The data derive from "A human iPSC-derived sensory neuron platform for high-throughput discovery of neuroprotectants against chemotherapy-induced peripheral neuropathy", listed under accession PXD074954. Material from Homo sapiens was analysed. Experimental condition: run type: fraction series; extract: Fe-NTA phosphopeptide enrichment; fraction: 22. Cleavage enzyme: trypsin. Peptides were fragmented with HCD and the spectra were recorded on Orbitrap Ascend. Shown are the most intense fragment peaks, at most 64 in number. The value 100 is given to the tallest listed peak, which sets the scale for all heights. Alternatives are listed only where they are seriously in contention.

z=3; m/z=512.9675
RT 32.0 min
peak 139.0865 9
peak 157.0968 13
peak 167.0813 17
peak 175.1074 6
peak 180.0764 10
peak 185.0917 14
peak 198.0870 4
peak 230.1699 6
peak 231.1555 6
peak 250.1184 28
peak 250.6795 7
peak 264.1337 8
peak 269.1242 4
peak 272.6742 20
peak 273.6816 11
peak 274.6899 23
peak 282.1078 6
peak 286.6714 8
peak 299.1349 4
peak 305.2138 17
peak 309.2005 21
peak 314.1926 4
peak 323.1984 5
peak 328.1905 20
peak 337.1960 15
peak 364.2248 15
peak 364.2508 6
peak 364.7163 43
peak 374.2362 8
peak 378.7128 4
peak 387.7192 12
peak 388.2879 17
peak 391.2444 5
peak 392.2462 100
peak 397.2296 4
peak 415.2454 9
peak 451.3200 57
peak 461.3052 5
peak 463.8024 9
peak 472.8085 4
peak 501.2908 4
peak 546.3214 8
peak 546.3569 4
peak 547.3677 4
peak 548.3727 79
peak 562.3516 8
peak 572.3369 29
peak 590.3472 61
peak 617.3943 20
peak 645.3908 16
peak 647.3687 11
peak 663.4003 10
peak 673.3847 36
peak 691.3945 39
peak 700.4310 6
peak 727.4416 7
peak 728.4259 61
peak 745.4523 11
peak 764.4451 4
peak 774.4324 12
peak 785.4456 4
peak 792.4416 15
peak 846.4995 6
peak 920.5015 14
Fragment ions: 451.3200 = y1, 548.3727 = y2, 274.6899 = y2 2+, 617.3943 = y3, 309.2005 = y3 2+, 745.4523 = y4, 846.4995 = y5, 392.2462 = b1, 590.3472 = b3, 691.3945 = b4, 792.4416 = b5, 920.5015 = b6, 727.4416 = y4-H2O, 728.4259 = y4-NH3, 364.2248 = y4-H2O 2+, 364.7163 = y4-NH3 2+, 572.3369 = b3-H2O, 673.3847 = b4-H2O, 774.4324 = b5-H2O, 364.2508 = a1, 461.3052 = a2, 562.3516 = a3, 663.4003 = a4, 764.4451 = a5, 139.0865 = internal S(-18.01)P-CO, 167.0813 = internal S(-18.01)P, 180.0764 = internal QS(-18.01)-H2O, 198.0870 = internal QS(-18.01), 299.1349 = internal TQS(-18.01), 305.2138 = whole tag
Putative peptide: (+304.21)-SPTTTQS(-18.01)PK(+304.21)
Assignment confidence: very likely, 90%
Calculated monoisotopic mass: 1535.8805 Da | Intensity explained: 71% | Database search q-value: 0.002 | Protein's organism: Homo sapiens